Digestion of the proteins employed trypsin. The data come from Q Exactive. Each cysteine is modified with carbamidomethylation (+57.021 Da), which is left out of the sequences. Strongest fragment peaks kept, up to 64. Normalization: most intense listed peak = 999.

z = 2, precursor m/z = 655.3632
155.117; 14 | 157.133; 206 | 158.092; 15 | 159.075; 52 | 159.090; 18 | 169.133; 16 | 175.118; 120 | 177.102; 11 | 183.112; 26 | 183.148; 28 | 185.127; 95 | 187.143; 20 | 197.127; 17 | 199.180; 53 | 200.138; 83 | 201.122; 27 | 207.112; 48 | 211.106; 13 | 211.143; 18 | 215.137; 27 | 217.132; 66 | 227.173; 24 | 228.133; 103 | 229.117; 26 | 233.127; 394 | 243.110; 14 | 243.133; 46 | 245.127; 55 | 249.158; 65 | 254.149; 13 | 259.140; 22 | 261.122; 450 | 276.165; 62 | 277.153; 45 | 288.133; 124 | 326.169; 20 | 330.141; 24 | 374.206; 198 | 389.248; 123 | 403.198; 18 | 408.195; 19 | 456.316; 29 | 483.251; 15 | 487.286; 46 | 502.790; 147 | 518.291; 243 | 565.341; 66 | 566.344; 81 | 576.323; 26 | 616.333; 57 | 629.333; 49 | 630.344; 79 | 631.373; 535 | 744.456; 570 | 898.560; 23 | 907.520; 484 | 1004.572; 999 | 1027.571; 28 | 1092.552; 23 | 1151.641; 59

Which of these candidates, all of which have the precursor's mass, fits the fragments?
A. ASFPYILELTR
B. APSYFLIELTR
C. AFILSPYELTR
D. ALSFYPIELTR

Best fit: A

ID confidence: firm, 99%
Labelled peaks: 1004.57 [y8], 744.46 [y6], 631.37 [y5], 907.52 [y7], 261.12 [PY internal], 233.13 [PY-28 internal], 518.29 [y4], 374.21 [PYI internal], 502.79 [y8^2], 288.13 [b3-18], 389.25 [y3], 175.12 [y1], 217.13 [FP-28 internal], 249.16 [YI-28 internal], 276.17 [y2], 1151.64 [y9], 616.33 [PYILE internal], 245.13 [FP internal], 199.18 [IL-28 internal], 159.08 [b2], 243.13 [LE internal], 487.29 [PYIL internal], 277.15 [YI internal], 215.14 [LT internal], 576.32 [y9^2], 227.17 [IL internal], 259.14 [y2-17], 187.14 [LT-28 internal], 403.20 [b4], 197.13 [LT-18 internal], 158.09 [y1-17]